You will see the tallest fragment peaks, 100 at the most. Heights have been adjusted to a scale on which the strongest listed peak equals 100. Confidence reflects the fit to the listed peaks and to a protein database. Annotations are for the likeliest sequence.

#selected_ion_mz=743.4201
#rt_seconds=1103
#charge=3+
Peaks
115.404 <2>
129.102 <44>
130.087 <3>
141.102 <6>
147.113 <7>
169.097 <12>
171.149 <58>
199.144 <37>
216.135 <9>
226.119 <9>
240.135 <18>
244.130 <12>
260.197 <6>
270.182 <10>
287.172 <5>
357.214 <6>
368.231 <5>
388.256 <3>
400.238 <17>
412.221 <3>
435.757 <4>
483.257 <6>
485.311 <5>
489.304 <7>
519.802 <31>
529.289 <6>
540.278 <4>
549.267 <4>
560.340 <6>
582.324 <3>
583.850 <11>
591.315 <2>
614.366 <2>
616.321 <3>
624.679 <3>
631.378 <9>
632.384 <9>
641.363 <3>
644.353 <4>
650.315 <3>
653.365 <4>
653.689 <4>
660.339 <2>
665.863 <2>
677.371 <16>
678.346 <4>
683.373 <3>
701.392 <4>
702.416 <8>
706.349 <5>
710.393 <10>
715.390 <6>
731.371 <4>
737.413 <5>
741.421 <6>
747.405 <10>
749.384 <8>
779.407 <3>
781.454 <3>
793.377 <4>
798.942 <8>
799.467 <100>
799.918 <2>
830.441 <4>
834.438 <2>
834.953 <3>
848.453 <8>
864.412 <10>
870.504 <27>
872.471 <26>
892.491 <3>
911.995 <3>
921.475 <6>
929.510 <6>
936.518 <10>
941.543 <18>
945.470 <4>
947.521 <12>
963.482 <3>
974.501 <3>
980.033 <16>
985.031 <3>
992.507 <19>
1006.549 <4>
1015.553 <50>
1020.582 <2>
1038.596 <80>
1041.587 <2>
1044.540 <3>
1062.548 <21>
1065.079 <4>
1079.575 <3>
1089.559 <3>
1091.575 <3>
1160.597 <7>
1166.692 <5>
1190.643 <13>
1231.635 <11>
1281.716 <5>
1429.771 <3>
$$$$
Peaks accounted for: y(1) = 147.11, y(2) = 260.20, y(3) = 388.26, y(4) = 489.30, y(5) = 560.34, y(6) = 631.38, y(7) = 702.42, y(8) = 799.47, y(8)++ = 400.24, y(9) = 870.50, y(9)++ = 435.76, y(10) = 941.54, y(11) = 1038.60, y(11)++ = 519.80, y(12) = 1166.69, y(12)++ = 583.85, y(13) = 1281.72, y(13)++ = 641.36, y(15)++ = 741.42, y(16)++ = 798.94, y(17)++ = 872.47, y(18)++ = 936.52, y(19)++ = 980.03, y(19)+++ = 653.69, y(20)++ = 1015.55, y(20)+++ = 677.37, y(21)++ = 1065.08, y(21)+++ = 710.39, b(2) = 199.14, b(3) = 270.18, b(4) = 357.21, b(5) = 485.31, b(6) = 632.38, b(7) = 747.41, b(8) = 848.45, b(9) = 947.52, b(10) = 1062.55, b(11) = 1190.64, b(12)++ = 644.35, b(14) = 1429.77, b(14)++ = 715.39, b(17)++ = 834.95, b(20)++ = 985.03, y(1)-H2O = 129.10, y(1)-NH3 = 130.09, y(8)-H2O = 781.45, y(11)-H2O = 1020.58, y(20)-H2O++ = 1006.55, b(6)-H2O = 614.37, b(8)-H2O = 830.44, b(9)-H2O = 929.51, b(10)-H2O = 1044.54, b(19)-H2O++ = 912.00, a(2) = 171.15, prec-H2O+++ = 737.41, PA-CO internal = 141.10, PA internal = 169.10, SK internal = 216.14, PAA internal = 240.14, DK internal = 244.13, ASK internal = 287.17, KPAA internal = 368.23, DKPA internal = 412.22, PAAATQ internal = 540.28
Peptide: VVASKFDTVDKPAAPAAATQLK, probability 99%
Elemental formula: C100H166N26O31 | Calculated monoisotopic mass: 2227.2212 Da | Intensity explained: 84% | Protein match: S-layer protein (slp, Q6M088)

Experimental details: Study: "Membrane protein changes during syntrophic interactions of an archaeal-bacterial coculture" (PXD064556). Species in the dataset: Nitratidesulfovibrio vulgaris str. Hildenborough and Methanococcus maripaludis S2. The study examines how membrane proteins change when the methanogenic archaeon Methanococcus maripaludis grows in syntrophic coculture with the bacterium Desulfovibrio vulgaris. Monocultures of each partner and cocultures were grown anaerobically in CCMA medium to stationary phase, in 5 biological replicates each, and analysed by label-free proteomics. Digestion enzyme: trypsin. Tandem mass spectra were obtained on Orbitrap Exploris 480 by means of HCD fragmentation.